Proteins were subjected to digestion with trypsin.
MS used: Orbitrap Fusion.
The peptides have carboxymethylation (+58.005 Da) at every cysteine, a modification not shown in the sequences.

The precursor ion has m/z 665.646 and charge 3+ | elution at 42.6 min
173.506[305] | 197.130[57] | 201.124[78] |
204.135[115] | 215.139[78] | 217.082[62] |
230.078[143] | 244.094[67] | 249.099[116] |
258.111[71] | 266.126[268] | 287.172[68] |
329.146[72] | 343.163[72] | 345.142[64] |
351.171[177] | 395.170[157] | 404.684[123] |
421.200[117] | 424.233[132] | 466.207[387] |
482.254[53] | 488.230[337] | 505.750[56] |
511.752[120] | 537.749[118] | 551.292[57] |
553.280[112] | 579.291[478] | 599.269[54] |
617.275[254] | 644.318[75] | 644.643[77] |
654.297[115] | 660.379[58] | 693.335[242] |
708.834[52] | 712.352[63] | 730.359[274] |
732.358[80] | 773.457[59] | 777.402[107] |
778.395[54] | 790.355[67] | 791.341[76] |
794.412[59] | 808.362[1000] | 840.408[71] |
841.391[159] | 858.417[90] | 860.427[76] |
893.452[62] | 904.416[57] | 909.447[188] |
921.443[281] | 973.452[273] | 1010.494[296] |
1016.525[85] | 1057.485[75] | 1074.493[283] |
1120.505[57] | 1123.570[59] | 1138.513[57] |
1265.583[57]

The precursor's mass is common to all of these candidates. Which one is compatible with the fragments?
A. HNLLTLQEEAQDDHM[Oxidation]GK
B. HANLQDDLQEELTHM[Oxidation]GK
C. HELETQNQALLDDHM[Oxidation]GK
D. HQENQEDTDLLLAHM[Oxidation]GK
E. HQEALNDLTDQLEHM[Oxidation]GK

Option E. Matching b and y ions: 3 for A, 3 for B, 5 for C, 5 for D and 20 for E.

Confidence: very strong, 99%
Fragment matches:
y2	204.14
y3	351.17
y4	488.23
y5	617.28
y6	730.36
y7	858.42
y8	973.45
y9	1074.49
y9 2+	537.75
y12 2+	708.83
b2	266.13
b3	395.17
b4	466.21
b5	579.29
b6	693.34
b7	808.36
b7 2+	404.68
b8	921.44
b9 2+	511.75
b11	1265.58
y3-CH4SO	287.17
y4-CH4SO	424.23
y5-CH4SO	553.28
y5-H2O	599.27
y6-H2O	712.35
y7-H2O	840.41
y7-NH3	841.39
y7-NH3 2+	421.20
y8-CH4SO	909.45
y9-CH4SO	1010.49
y9-CH4SO 2+	505.75
b2-NH3	249.10
b7-H2O	790.36
b7-NH3	791.34
b8-NH3	904.42
b10-NH3	1120.51
a5	551.29
a8	893.45
parent-CH4SO 3+	644.32
int. LT-H2O	197.13
int. LT	215.14
int. TD	217.08
int. ND	230.08
int. DQ	244.09
int. QE	258.11
int. QEA	329.15
int. LND	343.16
int. TDQ	345.14